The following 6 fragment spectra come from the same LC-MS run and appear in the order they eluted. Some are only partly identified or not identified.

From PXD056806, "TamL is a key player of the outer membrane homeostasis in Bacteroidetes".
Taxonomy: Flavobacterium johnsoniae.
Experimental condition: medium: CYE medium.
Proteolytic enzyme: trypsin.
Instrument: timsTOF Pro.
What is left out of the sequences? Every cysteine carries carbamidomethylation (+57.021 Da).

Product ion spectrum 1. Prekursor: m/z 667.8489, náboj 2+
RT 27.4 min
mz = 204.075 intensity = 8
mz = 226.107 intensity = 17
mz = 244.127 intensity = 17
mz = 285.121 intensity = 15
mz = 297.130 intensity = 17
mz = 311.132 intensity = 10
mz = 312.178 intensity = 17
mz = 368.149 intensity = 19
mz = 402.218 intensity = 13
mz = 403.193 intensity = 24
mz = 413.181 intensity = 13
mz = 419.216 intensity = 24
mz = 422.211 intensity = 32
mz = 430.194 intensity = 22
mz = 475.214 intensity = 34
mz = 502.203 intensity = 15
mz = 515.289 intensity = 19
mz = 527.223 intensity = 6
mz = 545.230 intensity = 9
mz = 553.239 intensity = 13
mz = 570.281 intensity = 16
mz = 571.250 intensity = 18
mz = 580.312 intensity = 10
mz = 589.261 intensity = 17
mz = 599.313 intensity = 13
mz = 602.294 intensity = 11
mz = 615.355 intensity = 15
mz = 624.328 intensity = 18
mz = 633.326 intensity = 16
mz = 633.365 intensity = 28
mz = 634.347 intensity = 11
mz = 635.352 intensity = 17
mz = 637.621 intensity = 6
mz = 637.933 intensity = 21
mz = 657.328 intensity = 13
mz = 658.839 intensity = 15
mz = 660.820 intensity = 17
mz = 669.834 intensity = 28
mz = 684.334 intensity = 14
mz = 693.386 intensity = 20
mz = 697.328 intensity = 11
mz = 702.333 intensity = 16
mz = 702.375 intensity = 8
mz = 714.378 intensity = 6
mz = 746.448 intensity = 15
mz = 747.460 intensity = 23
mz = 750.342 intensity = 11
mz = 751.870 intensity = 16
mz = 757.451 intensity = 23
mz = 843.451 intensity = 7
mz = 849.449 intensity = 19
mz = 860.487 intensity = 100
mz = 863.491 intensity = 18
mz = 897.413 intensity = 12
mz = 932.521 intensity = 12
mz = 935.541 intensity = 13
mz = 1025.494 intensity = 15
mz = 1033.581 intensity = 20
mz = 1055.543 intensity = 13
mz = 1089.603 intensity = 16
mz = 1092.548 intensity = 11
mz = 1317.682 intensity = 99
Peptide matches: no confident match

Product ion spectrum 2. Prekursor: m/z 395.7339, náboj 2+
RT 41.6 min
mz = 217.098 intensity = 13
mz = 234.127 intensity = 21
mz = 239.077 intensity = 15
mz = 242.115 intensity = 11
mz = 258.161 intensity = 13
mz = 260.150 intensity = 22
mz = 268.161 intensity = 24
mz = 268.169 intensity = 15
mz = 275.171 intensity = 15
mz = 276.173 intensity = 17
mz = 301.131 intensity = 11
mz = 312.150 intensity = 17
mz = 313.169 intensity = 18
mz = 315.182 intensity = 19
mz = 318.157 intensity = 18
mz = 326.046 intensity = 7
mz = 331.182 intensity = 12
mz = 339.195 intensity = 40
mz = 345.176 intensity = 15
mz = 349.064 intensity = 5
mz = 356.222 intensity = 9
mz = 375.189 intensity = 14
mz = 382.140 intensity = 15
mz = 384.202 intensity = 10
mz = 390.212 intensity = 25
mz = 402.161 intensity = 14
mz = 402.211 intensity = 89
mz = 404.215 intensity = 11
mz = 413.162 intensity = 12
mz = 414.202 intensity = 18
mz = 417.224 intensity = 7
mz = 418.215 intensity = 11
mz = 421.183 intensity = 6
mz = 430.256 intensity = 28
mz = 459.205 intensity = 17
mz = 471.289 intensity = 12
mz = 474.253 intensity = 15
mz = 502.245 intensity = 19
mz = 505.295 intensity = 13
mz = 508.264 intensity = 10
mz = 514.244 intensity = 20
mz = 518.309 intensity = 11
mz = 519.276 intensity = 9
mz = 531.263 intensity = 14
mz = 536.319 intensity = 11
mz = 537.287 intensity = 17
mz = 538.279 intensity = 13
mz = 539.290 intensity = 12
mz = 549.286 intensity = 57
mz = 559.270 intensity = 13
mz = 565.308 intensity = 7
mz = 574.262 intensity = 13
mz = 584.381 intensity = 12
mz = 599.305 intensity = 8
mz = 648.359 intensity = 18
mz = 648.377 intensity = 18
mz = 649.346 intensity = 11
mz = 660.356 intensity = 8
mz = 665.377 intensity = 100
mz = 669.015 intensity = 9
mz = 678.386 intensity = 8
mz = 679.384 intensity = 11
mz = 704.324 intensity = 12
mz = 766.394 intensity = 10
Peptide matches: no peptide assigned

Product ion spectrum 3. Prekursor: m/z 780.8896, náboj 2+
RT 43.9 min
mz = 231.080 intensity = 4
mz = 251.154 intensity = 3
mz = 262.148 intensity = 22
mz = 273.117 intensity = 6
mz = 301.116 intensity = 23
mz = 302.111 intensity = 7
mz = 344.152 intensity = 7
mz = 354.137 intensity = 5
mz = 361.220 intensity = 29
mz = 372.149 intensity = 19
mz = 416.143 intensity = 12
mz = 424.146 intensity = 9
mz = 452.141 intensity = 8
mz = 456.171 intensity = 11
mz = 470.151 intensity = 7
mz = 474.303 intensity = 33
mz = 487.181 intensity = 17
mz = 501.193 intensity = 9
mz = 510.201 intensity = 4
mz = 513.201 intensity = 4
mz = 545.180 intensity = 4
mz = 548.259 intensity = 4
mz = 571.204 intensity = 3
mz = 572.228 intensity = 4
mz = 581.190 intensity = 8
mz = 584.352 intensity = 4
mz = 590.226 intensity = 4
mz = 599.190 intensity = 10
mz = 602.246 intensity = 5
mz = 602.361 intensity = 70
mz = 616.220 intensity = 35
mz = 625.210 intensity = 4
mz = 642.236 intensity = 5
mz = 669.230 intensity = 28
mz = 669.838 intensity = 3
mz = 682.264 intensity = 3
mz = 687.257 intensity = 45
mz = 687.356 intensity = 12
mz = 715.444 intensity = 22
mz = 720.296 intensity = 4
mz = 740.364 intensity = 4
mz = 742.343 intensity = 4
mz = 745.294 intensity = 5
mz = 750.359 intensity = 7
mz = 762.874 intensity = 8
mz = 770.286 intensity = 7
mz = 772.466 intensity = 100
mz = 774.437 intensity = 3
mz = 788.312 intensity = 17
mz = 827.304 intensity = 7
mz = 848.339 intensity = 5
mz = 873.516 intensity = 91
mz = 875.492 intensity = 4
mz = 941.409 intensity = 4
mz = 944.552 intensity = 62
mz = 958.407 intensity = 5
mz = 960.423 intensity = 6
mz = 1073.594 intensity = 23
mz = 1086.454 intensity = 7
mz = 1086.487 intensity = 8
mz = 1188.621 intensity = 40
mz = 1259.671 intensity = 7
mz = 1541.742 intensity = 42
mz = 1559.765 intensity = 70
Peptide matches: no reliable match
A peptide near this m/z would explain some peaks: ADNADEATGIQIVSR/2 at m/z 780.39, with 301.116 [b3], 361.220 [y3], 372.149 [b4], 474.303 [y4], 487.181 [b5], 602.361 [y5], 616.220 [b6], 687.257 [b7], 715.444 [y6], 772.466 [y7], 873.516 [y8], 944.552 [y9], 958.407 [b10], 1073.594 [y10], 1188.621 [y11]

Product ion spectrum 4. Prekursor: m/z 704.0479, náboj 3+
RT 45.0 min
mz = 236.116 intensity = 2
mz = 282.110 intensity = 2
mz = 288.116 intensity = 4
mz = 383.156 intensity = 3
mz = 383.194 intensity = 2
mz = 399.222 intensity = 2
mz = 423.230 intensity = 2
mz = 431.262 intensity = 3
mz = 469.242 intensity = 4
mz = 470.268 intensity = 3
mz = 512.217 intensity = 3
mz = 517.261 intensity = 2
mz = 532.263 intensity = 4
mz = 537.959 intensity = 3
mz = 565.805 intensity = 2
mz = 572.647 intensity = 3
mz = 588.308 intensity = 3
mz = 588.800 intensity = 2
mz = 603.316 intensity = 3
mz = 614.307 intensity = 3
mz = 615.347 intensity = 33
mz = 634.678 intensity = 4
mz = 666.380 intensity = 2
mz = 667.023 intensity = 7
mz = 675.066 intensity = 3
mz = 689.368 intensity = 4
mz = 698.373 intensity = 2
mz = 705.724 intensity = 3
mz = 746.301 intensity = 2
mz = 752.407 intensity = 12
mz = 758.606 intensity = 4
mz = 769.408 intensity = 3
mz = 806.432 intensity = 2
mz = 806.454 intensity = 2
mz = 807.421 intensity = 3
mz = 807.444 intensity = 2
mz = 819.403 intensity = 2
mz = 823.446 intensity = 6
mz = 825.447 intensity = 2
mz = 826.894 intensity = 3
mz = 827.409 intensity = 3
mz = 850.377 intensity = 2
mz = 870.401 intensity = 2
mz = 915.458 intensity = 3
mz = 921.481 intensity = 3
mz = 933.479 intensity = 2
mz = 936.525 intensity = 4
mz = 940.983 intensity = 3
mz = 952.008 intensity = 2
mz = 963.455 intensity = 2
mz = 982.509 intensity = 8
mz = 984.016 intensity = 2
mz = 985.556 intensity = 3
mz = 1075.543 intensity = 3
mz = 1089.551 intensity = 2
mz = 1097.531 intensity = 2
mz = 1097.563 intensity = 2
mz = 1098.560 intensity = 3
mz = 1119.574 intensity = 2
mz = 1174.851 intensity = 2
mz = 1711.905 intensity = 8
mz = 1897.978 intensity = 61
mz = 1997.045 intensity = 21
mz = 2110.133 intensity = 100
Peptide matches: not identified

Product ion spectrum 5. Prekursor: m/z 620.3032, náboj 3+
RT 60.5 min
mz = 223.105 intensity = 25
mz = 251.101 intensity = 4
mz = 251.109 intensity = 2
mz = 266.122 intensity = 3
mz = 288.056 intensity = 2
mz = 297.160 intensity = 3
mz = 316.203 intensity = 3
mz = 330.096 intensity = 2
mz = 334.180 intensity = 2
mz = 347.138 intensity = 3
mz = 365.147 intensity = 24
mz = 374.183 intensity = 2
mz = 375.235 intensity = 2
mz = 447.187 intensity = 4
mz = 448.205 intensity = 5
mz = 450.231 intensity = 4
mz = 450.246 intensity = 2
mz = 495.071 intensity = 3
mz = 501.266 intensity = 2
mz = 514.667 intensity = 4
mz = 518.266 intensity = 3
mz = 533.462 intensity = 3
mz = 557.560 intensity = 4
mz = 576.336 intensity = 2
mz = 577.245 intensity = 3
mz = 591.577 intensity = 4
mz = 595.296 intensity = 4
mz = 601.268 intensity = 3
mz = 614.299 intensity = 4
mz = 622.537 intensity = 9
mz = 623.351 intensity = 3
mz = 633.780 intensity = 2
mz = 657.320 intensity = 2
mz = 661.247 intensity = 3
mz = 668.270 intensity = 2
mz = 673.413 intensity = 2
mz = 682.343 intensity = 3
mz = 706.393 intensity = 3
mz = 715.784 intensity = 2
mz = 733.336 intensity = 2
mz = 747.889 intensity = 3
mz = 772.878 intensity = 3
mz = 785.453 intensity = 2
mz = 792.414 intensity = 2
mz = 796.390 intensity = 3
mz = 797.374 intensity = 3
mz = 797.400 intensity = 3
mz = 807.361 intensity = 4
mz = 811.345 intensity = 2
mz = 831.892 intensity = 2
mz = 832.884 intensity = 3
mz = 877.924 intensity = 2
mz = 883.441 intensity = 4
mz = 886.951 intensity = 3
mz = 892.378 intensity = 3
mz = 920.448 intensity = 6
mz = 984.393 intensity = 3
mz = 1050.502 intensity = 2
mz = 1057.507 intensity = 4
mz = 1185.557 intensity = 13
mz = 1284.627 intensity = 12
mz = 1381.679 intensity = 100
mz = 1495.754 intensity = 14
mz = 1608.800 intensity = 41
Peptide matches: unassigned

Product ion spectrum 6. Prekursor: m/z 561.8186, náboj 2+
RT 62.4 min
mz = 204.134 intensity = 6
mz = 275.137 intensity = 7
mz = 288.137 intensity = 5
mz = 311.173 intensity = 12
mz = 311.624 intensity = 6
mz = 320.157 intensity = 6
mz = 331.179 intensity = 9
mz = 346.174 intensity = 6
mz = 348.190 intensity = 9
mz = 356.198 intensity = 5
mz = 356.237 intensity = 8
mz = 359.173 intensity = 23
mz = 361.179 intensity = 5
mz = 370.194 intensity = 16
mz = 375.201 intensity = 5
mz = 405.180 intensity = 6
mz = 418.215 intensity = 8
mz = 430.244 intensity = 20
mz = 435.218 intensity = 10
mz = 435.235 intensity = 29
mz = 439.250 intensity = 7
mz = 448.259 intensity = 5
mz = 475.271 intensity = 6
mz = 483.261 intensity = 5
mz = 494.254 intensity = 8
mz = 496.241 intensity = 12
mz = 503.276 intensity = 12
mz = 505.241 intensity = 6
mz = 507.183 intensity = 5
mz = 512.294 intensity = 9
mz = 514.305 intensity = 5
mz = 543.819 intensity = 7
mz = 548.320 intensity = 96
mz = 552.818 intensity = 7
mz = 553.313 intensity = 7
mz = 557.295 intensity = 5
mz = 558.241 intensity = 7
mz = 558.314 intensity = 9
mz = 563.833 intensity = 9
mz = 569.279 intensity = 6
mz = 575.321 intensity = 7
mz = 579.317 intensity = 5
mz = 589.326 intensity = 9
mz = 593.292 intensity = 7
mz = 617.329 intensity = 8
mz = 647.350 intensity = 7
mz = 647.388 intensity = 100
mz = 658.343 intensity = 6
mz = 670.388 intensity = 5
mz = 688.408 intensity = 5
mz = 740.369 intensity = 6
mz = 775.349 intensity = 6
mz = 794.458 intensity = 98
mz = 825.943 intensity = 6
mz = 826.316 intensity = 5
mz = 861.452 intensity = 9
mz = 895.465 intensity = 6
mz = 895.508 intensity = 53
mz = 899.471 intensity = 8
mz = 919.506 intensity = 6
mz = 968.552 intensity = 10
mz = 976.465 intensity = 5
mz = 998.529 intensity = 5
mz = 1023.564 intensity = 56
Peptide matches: no confident match